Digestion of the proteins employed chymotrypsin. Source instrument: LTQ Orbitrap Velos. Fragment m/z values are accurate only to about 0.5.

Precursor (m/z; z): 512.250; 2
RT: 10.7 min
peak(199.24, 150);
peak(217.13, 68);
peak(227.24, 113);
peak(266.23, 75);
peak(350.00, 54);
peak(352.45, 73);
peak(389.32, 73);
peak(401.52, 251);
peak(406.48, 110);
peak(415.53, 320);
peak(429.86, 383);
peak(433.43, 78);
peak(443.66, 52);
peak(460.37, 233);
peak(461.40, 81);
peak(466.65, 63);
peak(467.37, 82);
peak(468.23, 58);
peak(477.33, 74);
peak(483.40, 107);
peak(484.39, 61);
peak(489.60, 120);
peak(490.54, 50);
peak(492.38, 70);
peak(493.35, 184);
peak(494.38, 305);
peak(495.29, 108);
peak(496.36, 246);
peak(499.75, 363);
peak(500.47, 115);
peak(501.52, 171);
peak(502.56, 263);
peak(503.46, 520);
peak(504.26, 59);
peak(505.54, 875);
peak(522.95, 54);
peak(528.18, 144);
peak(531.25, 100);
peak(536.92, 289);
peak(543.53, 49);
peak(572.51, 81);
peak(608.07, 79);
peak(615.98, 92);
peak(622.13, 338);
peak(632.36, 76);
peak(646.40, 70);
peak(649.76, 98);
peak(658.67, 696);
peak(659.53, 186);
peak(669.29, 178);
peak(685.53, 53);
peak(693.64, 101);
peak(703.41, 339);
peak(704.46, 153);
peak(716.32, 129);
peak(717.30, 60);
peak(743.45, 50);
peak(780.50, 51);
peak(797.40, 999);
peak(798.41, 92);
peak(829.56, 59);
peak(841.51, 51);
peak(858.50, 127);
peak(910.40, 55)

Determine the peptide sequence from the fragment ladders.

In neutral form, the 2+ precursor at m/z 512.250 has a mass of 1022.485 Da.

y ions: C-terminus first, starting mass water plus a proton (19.018):
y ion 669.29: +650.27 = a gap (residues unknown)
y ion 797.40: +128.11 = K/Q
y ion 910.40: +113.00 = L/I
Gap from the last y ion to MH+: 113.09 = L/I

b ions in order from the N-terminus, measured from a proton (1.007):
b2 227.24: +226.23 = possibly E + P, or L/I + L/I (order not shown)
b ion 743.45: +516.21 = a gap (residues unknown)
b ion 858.50: +115.05 = D
Last b -> MH+ - H2O (whole peptide): 146.98 = F

Across the two ladders, b 743.45 to the complement of y 669.29: 388.24 = a gap (residues unknown)

What the steps support is LL(K/Q)[388.24 Da]DF; they leave the rest open. I and L are not distinguished.

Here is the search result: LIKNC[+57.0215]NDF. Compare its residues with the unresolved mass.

NC[+57.0215]N accounts for the 388.24 gap (calc. 388.117).
Its calculated mass is 1022.486 Da, and the precursor gives 1022.485.

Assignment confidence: secure, 99%
Ion assignments: 669.29 -> y5; 797.40 -> y6; 910.40 -> y7; 227.24 -> b2; 743.45 -> b6; 858.50 -> b7; 429.86 -> b7²⁺; 841.51 -> b7-NH3; 199.24 -> a2; 503.46 -> precursor-H2O²⁺; 798.41 -> y6 13C